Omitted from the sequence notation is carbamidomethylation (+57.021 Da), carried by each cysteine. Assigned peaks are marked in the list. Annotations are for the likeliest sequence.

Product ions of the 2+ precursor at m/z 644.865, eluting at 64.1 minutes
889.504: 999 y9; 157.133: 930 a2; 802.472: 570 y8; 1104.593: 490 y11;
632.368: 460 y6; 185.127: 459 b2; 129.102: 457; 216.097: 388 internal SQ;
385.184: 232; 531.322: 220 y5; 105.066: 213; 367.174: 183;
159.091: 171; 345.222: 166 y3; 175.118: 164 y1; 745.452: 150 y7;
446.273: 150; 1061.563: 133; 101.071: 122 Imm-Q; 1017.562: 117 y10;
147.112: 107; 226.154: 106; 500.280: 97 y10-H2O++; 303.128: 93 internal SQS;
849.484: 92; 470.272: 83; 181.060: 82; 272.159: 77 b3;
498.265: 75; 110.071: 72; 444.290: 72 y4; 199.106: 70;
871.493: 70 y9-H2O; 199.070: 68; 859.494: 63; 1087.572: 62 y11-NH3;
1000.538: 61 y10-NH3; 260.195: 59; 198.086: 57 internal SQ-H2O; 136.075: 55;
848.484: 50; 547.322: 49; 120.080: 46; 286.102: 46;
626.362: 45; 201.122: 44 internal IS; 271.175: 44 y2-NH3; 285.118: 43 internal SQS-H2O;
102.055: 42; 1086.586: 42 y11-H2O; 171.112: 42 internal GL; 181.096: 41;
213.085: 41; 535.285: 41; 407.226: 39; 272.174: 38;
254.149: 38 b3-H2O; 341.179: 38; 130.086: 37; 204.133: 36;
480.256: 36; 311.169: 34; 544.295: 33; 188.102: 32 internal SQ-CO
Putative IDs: {"AISQSGLTSVGIR": "99%"}
Modifications: none
Chemical formula: C54H97N17O19
Calculated mass: 1287.7147 Da
Explained intensity: 66%
Cleavages seen: 10 of 12
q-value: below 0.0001
From protein: Proteasome subunit alpha type (LOC115597562, A0A671UPK0)
Observed mass: 1287.715 Da
Stretches of unproven order: A1-I2, G11-I12

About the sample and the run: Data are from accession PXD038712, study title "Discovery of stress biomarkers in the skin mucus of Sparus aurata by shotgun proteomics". Sample organism: Sparus aurata. The sample: material: skin mucus; treatment: hypoxia. The digesting enzyme was trypsin. Which instrument? Q Exactive.